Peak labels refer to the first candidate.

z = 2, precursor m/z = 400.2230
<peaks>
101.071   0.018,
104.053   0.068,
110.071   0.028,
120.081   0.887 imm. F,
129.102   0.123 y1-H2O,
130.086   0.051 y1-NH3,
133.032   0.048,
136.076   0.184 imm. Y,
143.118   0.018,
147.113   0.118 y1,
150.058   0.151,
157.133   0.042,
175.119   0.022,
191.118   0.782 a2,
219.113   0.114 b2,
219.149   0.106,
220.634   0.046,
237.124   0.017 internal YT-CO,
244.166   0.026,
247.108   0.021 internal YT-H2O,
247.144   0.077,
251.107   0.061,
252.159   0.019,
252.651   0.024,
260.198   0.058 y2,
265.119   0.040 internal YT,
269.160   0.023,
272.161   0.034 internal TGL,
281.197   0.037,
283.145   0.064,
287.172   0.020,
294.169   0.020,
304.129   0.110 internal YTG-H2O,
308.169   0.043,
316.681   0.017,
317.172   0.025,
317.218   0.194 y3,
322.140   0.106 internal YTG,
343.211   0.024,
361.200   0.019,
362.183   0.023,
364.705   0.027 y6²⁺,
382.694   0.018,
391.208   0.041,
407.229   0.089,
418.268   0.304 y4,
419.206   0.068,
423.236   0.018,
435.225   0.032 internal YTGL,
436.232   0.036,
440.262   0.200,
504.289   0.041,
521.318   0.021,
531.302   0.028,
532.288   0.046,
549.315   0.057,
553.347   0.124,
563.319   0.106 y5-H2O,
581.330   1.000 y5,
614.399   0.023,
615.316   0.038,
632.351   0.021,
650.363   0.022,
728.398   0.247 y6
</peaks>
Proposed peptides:
#1 AFYTGLK: 99%
Share of listed intensity explained: 70%; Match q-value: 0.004; Protein match: VWFA domain-containing protein (Celly_2531, F0RIK4); Protein positions: 349-355; Taxon: Cellulophaga lytica; Order not fixed by the main ion series: none

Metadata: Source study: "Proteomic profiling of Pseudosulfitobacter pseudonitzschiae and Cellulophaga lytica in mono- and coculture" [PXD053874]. The study's record names Cellulophaga lytica and Pseudosulfitobacter pseudonitzschiae. The sample: material: cells from agar colonies; medium: RMAR agar (1.2% agar). Protein cleavage by trypsin. Fragment spectra were generated by HCD and measured on Orbitrap Exploris 480.